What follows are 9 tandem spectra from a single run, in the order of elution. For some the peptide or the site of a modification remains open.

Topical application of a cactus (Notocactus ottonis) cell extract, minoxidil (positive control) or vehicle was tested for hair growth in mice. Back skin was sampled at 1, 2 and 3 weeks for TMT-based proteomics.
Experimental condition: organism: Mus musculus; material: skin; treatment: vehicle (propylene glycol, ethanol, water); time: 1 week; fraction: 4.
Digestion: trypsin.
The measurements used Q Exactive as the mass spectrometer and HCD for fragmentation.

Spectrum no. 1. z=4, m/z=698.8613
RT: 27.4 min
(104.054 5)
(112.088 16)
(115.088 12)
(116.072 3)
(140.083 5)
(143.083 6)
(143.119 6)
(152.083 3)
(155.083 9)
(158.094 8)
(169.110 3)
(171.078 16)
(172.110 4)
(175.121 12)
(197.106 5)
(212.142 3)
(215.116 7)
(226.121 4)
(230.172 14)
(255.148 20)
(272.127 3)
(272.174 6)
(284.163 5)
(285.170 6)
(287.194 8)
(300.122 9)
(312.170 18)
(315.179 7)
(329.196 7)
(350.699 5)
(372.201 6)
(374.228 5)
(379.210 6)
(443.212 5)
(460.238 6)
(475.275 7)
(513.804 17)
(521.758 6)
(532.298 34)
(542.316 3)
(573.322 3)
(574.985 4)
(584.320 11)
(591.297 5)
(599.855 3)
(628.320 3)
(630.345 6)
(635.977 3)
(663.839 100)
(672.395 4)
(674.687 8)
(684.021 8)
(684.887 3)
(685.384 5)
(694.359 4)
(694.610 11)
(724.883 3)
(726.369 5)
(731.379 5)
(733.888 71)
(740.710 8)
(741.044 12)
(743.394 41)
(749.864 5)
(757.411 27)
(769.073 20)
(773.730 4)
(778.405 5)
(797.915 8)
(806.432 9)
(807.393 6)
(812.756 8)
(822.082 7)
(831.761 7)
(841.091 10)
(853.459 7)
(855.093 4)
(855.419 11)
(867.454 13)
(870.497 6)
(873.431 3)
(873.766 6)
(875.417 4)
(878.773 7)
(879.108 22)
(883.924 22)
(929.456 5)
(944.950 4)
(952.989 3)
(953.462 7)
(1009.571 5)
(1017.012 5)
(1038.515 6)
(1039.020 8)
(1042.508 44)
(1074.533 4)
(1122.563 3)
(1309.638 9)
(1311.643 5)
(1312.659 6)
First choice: [TMT6plex]-GSTGPAGIRGPNGDAGRP[Oxidation]GEP[Oxidation]GLMGPR [75%]; else something unlisted [25%]
Ions assigned: 104.054: imm M, 112.088: imm R-NH3, 143.083: int. P[Oxidation]G-CO, 155.083: int. GP, 158.094: y1-NH3, 171.078: int. P[Oxidation]G, 175.121: y1, 226.121: int. GPA, 230.172: tag ion, 255.148: y2-NH3, 272.174: y2, 284.163: int. P[Oxidation]GL, 285.170: int. AGR, 287.194: b1, 300.122: int. P[Oxidation]GE, 312.170: y3-NH3, 329.196: y3, 372.201: y7²⁺, 374.228: b2, 443.212: y4-NH3, 460.238: y4, 475.275: b3, 513.804: b9²⁺, 521.758: y10²⁺, 532.298: b4, 542.316: b10²⁺, 573.322: y5, 584.320: b17³⁺, 591.297: y11-NH3²⁺, 628.320: y12²⁺, 630.345: y6, 663.839: y13²⁺, 684.021: b20³⁺, 694.359: p-H2O⁴⁺, 694.610: p-NH3⁴⁺, 724.883: b14-H2O²⁺, 726.369: y7-NH3, 733.888: b14²⁺, 740.710: b22³⁺, 741.044: b22³⁺ 13C, 743.394: y7, 749.864: y15²⁺, 757.411: b7, 778.405: b23³⁺, 797.915: b16²⁺, 822.082: b24³⁺, 841.091: b25³⁺, 855.419: y17²⁺, 867.454: b17-NH3²⁺, 870.497: b8, 875.417: y18-NH3²⁺, 883.924: y18²⁺, 929.456: y9, 953.462: y19-NH3²⁺, 1009.571: b9-NH3, 1017.012: b20-NH3²⁺, 1038.515: y21-NH3²⁺, 1039.020: y21-NH3²⁺ 13C, 1042.508: y10, 1122.563: y23-NH3²⁺

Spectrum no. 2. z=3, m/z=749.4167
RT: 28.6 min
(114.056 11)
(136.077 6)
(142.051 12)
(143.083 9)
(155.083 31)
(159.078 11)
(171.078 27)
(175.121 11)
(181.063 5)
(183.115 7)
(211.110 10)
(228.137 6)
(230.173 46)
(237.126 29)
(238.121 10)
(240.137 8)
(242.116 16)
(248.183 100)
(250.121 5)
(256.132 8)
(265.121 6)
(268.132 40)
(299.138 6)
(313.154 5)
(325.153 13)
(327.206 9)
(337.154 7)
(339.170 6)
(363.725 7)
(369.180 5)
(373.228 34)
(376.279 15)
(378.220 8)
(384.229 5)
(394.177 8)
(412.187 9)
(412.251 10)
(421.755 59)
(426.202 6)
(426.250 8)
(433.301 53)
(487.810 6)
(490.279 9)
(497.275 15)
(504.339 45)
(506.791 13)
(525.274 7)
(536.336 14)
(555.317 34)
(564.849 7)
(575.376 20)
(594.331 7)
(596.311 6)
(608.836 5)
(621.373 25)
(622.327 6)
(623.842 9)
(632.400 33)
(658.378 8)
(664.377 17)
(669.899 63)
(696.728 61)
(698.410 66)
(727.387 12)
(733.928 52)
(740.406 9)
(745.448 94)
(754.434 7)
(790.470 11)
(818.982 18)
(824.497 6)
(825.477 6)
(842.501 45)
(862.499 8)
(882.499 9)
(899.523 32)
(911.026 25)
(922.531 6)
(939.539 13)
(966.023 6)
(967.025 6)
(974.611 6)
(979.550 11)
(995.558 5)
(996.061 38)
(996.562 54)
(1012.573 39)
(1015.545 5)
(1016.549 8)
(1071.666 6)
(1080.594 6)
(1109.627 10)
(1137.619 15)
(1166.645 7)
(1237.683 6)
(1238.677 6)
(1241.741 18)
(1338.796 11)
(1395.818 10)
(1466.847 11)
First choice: [TMT6plex]-TGPP[Oxidation]GPSGIAGPP[Oxidation]GPP[Oxidation]GAAGK[TMT6plex] [60%]; else [TMT6plex]-TGPPGP[Oxidation]SGIAGPP[Oxidation]GPP[Oxidation]GAAGK[TMT6plex] [10%]; else something unlisted [30%]
The doubt is over which residue is modified.
Ions assigned, taking the likeliest candidate: 230.173: tag ion, 242.116: int. GPS, 268.132: int. GPP[Oxidation], 299.138: int. GPSG, 313.154: int. P[Oxidation]GAA, 325.153: int. GPP[Oxidation]G, 339.170: int. AGPP[Oxidation], 373.228: y6²⁺, 376.279: y1, 412.187: int. P[Oxidation]GPSG, 421.755: y7²⁺, 433.301: y2, 504.339: y3, 506.791: y9²⁺, 525.274: int. P[Oxidation]GPSGI, 555.317: y10²⁺, 575.376: y4, 632.400: y5, 745.448: y6, 825.477: y7-NH3, 842.501: y7, 882.499: y8-NH3, 899.523: y8, 1012.573: y9, 1080.594: b10, 1109.627: y10, 1137.619: b11, 1166.645: y11, 1237.683: y12, 1238.677: y12 13C

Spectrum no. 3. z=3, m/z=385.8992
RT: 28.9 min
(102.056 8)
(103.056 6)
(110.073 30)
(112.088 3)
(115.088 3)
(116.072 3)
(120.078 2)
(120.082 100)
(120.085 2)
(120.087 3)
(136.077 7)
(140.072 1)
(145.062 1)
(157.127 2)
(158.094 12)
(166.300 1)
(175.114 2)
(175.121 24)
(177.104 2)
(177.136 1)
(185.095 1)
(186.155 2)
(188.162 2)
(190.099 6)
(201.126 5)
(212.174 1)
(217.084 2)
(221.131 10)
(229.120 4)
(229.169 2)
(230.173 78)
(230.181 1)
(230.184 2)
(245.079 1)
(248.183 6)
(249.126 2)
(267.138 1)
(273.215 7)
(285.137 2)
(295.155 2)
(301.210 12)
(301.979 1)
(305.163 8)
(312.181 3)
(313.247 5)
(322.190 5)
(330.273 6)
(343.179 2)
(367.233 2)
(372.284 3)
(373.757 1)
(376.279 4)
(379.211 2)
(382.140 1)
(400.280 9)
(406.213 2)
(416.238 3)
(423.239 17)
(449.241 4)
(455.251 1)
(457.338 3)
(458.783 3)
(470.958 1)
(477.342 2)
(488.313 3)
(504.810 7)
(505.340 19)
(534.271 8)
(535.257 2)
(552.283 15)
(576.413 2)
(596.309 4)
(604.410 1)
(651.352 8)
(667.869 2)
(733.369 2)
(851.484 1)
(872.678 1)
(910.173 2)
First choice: FK[TMT6plex]VETFR [99%]
Molecular formula: C52[13C]4H87N12[15N]O13
Error: +9.2 ppm
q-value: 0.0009
Ions assigned: 102.056: imm E, 112.088: imm R-NH3, 120.082: imm F, 158.094: y1-NH3, 175.121: y1, 201.126: int. VE-CO, 221.131: int. TF-CO, 229.120: int. VE, 230.173: tag ion, 249.126: int. TF, 305.163: y2-NH3, 322.190: y2, 367.233: b4²⁺, 406.213: y3-NH3, 423.239: y3, 457.338: int. K[TMT6plex]V, 477.342: a2, 488.313: b2-NH3, 504.810: y6²⁺, 505.340: b2, 534.271: y4-H2O, 535.257: y4-NH3, 552.283: y4, 576.413: a3, 604.410: b3, 651.352: y5

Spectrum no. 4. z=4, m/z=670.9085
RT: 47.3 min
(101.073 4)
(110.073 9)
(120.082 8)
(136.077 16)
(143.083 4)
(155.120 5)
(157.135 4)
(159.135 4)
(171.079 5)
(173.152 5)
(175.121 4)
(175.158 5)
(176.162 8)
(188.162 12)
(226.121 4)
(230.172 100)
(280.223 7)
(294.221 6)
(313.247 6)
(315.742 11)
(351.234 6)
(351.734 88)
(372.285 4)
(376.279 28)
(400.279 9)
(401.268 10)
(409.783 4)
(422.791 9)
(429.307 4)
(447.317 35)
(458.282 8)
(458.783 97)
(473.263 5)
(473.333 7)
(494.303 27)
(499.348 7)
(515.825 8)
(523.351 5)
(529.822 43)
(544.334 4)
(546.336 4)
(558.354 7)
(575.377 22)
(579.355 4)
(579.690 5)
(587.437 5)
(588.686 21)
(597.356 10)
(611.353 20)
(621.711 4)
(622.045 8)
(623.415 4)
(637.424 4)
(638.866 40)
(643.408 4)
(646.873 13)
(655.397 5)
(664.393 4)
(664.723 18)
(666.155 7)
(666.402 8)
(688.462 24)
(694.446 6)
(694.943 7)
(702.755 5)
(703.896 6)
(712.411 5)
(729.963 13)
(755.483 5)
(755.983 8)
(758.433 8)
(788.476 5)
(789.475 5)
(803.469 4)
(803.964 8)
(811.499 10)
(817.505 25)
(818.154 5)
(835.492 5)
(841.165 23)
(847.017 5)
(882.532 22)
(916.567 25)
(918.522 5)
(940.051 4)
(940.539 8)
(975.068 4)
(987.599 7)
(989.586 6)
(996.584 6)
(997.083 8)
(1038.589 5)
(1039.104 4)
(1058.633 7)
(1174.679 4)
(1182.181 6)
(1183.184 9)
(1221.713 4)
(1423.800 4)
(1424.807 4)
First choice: [TMT6plex]-K[TMT6plex]DVDAAYANK[TMT6plex]VELQAK[TMT6plex] selected as M+1 [99%]
Molecular formula: C109[13C]16H207N25[15N]4O34
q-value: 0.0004
Ions assigned: 101.073: imm Q, 136.077: imm Y, 143.083: int. AA, 230.172: tag ion, 294.221: b1²⁺, 351.734: b2²⁺, 376.279: y1, 401.268: b3²⁺, 429.307: y2-H2O, 447.317: y2, 458.783: b4²⁺, 494.303: b5²⁺, 529.822: b6²⁺, 558.354: y3-NH3, 575.377: y3, 587.437: b1, 588.686: b10³⁺, 611.353: b7²⁺, 621.711: b11³⁺, 622.045: b11³⁺ 13C, 637.424: y7²⁺, 646.873: b8²⁺, 664.723: b12³⁺, 666.155: p-H2O⁴⁺, 666.402: p-NH3⁴⁺, 688.462: y4, 694.446: y8²⁺, 694.943: y8²⁺ 13C, 703.896: b9²⁺, 729.963: y9²⁺, 811.499: y10²⁺, 817.505: y5, 847.017: y11²⁺, 882.532: b10²⁺, 916.567: b4, 940.051: y13²⁺, 987.599: b5, 989.586: y14²⁺, 996.584: b12²⁺, 997.083: b12²⁺ 13C, 1038.589: y15-NH3²⁺, 1058.633: b6, 1221.713: b7

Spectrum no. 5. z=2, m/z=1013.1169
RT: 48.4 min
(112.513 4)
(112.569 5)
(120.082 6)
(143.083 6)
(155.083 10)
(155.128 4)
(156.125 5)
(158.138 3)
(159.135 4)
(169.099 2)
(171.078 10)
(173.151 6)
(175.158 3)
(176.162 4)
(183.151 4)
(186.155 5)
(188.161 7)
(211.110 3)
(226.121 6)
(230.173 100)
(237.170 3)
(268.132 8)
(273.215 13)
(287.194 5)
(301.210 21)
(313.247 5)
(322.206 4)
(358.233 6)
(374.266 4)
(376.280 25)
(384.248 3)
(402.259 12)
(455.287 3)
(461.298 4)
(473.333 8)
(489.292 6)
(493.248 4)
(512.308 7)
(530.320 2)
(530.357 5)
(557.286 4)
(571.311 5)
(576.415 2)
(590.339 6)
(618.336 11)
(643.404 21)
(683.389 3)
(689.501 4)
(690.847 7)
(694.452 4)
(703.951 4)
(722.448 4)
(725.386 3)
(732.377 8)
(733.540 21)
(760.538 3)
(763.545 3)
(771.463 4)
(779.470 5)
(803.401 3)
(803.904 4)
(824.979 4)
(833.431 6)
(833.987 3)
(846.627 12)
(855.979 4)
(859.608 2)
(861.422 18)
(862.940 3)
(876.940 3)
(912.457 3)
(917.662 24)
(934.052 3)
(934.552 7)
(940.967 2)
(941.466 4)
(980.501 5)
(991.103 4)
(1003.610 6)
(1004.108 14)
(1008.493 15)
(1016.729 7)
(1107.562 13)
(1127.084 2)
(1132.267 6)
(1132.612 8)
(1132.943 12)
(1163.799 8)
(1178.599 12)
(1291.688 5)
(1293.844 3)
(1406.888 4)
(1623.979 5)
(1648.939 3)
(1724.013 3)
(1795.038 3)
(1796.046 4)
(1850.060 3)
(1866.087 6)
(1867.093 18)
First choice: [TMT6plex]-ATSENEFVALK[TMT6plex]K[TMT6plex] selected as M+1 [99%]
Molecular formula: C83[13C]12H157N18[15N]3O26
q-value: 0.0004
Ions assigned: 120.082: imm F, 230.173: tag ion, 273.215: a1, 301.210: b1, 374.266: a2, 376.280: y1, 384.248: b2-H2O, 402.259: b2, 461.298: a3, 489.292: b3, 590.339: a4, 618.336: b4, 703.951: y8²⁺, 732.377: b5, 733.540: y2, 824.979: b11²⁺, 833.431: a6, 846.627: y3, 861.422: b6, 917.662: y4, 980.501: a7, 1003.610: p-H2O²⁺, 1004.108: p-NH3²⁺, 1008.493: b7, 1016.729: y5, 1107.562: b8, 1163.799: y6, 1178.599: b9, 1291.688: b10, 1406.888: y8, 1648.939: b11, 1724.013: y11

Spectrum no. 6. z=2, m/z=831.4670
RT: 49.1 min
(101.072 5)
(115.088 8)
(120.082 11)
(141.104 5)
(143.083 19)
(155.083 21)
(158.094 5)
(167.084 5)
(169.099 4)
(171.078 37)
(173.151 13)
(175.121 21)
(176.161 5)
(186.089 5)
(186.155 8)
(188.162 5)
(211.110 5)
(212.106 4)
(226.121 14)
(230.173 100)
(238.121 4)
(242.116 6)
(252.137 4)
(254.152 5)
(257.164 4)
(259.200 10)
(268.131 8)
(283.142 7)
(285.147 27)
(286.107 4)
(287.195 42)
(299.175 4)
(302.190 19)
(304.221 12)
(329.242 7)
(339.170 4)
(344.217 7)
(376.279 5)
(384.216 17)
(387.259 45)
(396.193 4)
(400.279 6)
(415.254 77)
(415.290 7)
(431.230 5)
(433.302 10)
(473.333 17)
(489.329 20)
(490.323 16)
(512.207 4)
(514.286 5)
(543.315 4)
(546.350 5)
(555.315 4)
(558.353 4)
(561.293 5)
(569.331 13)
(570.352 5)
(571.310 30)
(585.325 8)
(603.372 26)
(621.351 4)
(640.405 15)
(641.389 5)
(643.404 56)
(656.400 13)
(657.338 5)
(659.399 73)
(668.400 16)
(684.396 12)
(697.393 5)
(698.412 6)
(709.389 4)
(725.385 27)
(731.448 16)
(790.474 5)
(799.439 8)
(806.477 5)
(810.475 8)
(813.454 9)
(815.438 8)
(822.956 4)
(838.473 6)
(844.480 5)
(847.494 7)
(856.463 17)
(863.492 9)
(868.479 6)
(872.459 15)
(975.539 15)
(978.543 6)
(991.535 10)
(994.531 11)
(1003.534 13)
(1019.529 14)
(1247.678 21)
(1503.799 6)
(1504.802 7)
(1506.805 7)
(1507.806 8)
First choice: [TMT6plex]-GQPGVMGFP[Oxidation]GP[Oxidation]K[TMT6plex] [65%]; else something unlisted [35%]
Ions assigned: 101.072: imm Q, 120.082: imm F, 230.173: tag ion, 254.152: int. PGV, 259.200: a1, 283.142: int. QPG, 287.195: b1, 376.279: y1, 387.259: a2, 415.254: b2, 489.329: y2, 546.350: y3, 569.331: b4, 640.405: a5, 641.389: y4-H2O, 659.399: y4, 668.400: b5, 799.439: b6, 822.956: p-NH3²⁺, 856.463: b7, 863.492: y6, 975.539: a8, 994.531: y7, 1003.534: b8, 1247.678: y10

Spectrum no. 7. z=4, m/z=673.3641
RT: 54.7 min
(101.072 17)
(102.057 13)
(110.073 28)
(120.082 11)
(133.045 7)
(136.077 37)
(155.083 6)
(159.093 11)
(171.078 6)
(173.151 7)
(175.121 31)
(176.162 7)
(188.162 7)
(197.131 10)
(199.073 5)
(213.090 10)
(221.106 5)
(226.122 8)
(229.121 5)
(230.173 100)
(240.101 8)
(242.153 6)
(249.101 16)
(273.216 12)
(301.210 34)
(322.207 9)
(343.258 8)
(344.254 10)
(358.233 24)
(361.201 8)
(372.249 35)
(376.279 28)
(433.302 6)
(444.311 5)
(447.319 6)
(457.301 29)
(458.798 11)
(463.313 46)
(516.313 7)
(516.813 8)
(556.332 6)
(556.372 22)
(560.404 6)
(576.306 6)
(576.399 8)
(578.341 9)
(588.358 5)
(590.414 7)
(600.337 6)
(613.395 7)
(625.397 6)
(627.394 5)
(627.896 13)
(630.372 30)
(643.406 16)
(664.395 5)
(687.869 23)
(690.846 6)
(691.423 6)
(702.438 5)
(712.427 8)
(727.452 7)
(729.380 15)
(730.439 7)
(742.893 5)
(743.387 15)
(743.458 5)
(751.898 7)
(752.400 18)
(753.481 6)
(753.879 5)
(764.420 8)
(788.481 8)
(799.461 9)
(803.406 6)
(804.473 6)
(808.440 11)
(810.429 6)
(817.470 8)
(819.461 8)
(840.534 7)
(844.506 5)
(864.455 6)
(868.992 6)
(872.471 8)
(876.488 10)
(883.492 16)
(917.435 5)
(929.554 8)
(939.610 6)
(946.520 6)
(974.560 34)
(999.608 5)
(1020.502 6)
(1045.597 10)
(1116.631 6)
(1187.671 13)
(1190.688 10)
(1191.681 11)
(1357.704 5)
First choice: [TMT6plex]-QVVSSSEQLQSC[Carbamidomethyl]QAEIIELRR selected as M+1 [98%]
Molecular formula: C109[13C]4H194N33[15N]O39S
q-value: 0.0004
Ions assigned: 101.072: imm Q, 102.057: imm E, 133.045: imm C(cam), 175.121: y1, 230.173: tag ion, 358.233: b1, 444.311: y3, 457.301: b2, 556.332: y4-NH3, 556.372: b3, 625.397: b4-H2O, 643.406: b4, 687.869: y11²⁺, 702.438: a5, 712.427: b5-H2O, 730.439: b5, 742.893: y12-H2O²⁺, 743.387: y12-NH3²⁺, 751.898: y12²⁺, 752.400: y12²⁺ 13C, 799.461: b6-H2O, 808.440: y13²⁺, 817.470: b6, 872.471: y14²⁺, 946.520: b7, 999.608: y8, 1187.671: b9, 1357.704: y11-NH3

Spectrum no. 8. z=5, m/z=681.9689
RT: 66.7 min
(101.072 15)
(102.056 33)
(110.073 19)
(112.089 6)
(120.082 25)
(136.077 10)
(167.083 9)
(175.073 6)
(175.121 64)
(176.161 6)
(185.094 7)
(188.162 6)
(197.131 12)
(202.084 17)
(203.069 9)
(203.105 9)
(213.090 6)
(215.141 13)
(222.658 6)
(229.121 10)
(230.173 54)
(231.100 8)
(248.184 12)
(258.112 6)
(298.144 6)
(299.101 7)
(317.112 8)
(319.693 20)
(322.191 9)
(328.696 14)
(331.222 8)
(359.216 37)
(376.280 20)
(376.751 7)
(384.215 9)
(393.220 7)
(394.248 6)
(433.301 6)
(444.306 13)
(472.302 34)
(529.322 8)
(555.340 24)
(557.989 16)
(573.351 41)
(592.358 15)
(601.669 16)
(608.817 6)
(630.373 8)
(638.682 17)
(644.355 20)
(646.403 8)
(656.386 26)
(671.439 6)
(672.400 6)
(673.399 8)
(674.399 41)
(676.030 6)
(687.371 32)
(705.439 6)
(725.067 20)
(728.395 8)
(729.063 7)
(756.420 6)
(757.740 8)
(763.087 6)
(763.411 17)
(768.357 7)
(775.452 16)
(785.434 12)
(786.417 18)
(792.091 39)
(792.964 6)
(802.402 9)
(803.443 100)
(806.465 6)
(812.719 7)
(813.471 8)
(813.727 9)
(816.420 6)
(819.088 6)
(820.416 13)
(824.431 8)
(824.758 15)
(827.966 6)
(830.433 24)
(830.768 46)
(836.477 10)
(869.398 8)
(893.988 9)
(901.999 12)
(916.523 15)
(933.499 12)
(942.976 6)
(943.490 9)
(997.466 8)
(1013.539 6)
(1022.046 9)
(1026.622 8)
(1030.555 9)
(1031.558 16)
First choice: [TMT6plex]-ELTTEIDSNIEQMSSHK[TMT6plex]SEITELRR selected as M+1 [90%]
Molecular formula: C137[13C]8H244N38[15N]2O51S
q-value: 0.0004
Ions assigned: 101.072: imm Q, 102.056: imm E, 110.073: imm H, 112.089: imm R-NH3, 175.073: int. SS, 175.121: y1, 185.094: int. TT-H2O, 197.131: int. LT-H2O, 202.084: int. SN, 203.069: int. DS, 203.105: int. TT, 213.090: int. TE-H2O, 215.141: int. LT, 222.658: y3²⁺, 229.121: int. ID, 230.173: tag ion, 231.100: int. TE, 258.112: int. EQ, 299.101: int. DSN-H2O, 317.112: int. DSN, 328.696: y5-H2O²⁺, 331.222: y2, 359.216: b1, 394.248: y6²⁺, 444.306: y3, 472.302: b2, 555.340: b3-H2O, 557.989: y12³⁺, 573.351: b3, 601.669: y13³⁺, 644.355: y14³⁺, 646.403: a4, 656.386: b4-H2O, 672.400: y9-NH3²⁺, 674.399: b4, 687.371: y15³⁺, 725.067: y16³⁺, 763.087: y17³⁺, 775.452: a5, 785.434: b5-H2O, 792.091: y18³⁺, 792.964: y11²⁺, 803.443: b5, 827.966: y12-NH3²⁺, 830.433: b18³⁺, 830.768: b18³⁺ 13C, 836.477: y12²⁺, 901.999: y13²⁺, 916.523: b6, 1013.539: b7-H2O, 1022.046: y15-NH3²⁺, 1030.555: y15²⁺, 1031.558: b7

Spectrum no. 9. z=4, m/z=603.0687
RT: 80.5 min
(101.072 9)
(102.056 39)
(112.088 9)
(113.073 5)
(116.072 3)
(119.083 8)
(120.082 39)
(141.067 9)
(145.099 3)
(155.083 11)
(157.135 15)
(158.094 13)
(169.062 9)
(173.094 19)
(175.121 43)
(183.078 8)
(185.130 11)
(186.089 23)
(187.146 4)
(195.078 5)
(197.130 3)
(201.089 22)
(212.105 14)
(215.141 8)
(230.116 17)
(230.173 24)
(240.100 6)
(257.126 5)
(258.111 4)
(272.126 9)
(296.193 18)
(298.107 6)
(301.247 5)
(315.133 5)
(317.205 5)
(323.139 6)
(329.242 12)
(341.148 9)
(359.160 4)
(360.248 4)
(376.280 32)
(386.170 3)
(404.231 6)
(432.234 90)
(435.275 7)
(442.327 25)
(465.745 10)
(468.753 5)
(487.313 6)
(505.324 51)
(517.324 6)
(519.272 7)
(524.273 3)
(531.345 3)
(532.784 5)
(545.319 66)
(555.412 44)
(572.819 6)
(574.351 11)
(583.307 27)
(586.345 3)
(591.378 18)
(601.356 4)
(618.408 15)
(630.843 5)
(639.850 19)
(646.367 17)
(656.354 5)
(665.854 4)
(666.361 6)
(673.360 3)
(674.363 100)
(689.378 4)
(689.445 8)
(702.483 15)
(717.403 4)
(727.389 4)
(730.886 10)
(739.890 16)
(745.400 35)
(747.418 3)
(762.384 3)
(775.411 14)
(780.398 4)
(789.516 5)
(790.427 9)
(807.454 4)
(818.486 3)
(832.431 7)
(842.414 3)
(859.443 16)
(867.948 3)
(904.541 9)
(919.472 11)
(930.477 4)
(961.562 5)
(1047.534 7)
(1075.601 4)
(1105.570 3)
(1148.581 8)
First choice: [TMT6plex]-SDLEANAEALTQETDFLRR selected as M+1 [99%]
Molecular formula: C99[13C]4H167N28[15N]O37
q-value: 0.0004
Ions assigned: 101.072: imm Q, 102.056: imm E, 112.088: imm R-NH3, 120.082: imm F, 157.135: int. AL-CO, 158.094: y1-NH3, 173.094: int. EA-CO, 175.121: y1, 183.078: int. EA-H2O, 185.130: int. AL, 186.089: int. AN, 187.146: int. LT-CO, 197.130: int. LT-H2O, 201.089: int. EA, 212.105: int. TQ-H2O, 215.141: int. LT, 230.116: int. TQ, 230.173: tag ion, 240.100: int. QE-H2O, 257.126: int. ANA, 258.111: int. QE, 272.126: int. AEA, 296.193: y4²⁺, 315.133: int. EAN, 317.205: b1, 341.148: int. TQE-H2O, 359.160: int. TQE, 386.170: int. EANA, 404.231: y6²⁺, 432.234: b2, 468.753: y7²⁺, 517.324: a3, 524.273: y8-NH3²⁺, 532.784: y8²⁺, 545.319: b3, 574.351: y4-NH3, 583.307: y9²⁺, 591.378: y4, 630.843: y10-H2O²⁺, 639.850: y10²⁺, 646.367: a4, 656.354: b4-H2O, 666.361: y11-H2O²⁺, 674.363: b4, 689.378: y5-NH3, 717.403: a5, 727.389: b5-H2O, 730.886: y12-H2O²⁺, 739.890: y12²⁺, 745.400: b5, 775.411: y13²⁺, 790.427: y6-NH3, 807.454: y6, 832.431: y14²⁺, 842.414: b6-NH3, 859.443: b6, 867.948: y15²⁺, 919.472: y7-NH3, 930.477: b7, 1047.534: y8-NH3, 1148.581: y9-NH3